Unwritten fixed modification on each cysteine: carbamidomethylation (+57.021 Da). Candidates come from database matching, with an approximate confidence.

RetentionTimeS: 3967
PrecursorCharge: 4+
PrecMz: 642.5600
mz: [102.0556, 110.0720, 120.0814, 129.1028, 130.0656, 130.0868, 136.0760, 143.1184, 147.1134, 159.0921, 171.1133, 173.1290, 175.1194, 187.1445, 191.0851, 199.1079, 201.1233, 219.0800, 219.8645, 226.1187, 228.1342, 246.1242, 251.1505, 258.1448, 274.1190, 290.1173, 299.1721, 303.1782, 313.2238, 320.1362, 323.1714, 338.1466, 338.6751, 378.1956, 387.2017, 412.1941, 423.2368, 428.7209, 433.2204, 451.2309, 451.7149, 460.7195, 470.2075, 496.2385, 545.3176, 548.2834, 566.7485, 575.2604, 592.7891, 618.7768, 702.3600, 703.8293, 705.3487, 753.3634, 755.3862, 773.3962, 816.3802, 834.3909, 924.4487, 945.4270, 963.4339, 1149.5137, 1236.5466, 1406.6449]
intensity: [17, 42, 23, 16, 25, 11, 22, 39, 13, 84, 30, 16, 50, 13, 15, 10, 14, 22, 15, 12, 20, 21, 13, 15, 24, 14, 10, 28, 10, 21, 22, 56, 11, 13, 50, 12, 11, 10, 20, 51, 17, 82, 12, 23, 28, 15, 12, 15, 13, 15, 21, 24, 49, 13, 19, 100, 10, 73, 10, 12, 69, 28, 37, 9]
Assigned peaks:
a1 102.06
imm(H) 110.07
internal AV-28 143.12
imm(W) 159.09
internal AV 171.11
internal LS-28 173.13
y1 175.12
internal AM[Oxidation]-28 191.09
internal LS 201.12
internal AM[Oxidation] 219.08
b4^2+ 226.12
internal AVG 228.13
internal SW-28 246.12
internal HL 251.15
internal GLS 258.14
internal SW 274.12
internal AM[Oxidation]A 290.12
internal AAVG 299.17
y2 303.18
b3-18 320.14
b6^2+ 323.17
b3 338.15
b8-18^2+ 378.20
b8^2+ 387.20
a4 423.24
b4-18 433.22
b4 451.23
b9-18^2+ 451.71
b9^2+ 460.72
internal PPGAM[Oxidation] 470.21
b10^2+ 496.24
y3 545.32
b5 548.28
y7-17^2+ 566.75
y7^2+ 575.26
y8^2+ 618.78
b7 702.36
y10^2+ 703.83
y4 705.35
y11^2+ 753.36
b8-18 755.39
b8 773.40
y5-18 816.38
y5 834.39
y6-18 945.43
y6 963.43
y7 1149.51
y8 1236.55
y10 1406.64
Suggested sequence: EAHLPPGAM[Oxidation]AAVGLSWEECK[GG]QR (firm)
Modifications: oxidation on M9 and a diglycine remnant of ubiquitin on K20
Chemical formula: C109H171N33O35S2
Calculated monoisotopic mass: 2566.2057 Da
Mass error: +2.0 ppm
Matched intensity: 87%
Cleavages seen: 18 of 21
Source protein: Fatty acid synthase (FASN, P49327)
Location: 612-633
Residues the ladder does not order: E1-H3, G13-L14

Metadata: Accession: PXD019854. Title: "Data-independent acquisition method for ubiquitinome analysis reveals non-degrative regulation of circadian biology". The sample was obtained from Homo sapiens. Sample details: strain: U2OS; material: cells; treatment: MG132 (proteasome inhibitor); dose: 10 µM; time: 4 h; medium: DMEM with 10% fetal bovine serum; extract: diGly (K-ε-GG) antibody enrichment; fraction: pool P2. Proteins were cut into peptides with trypsin. Data were collected with HCD fragmentation on Q Exactive.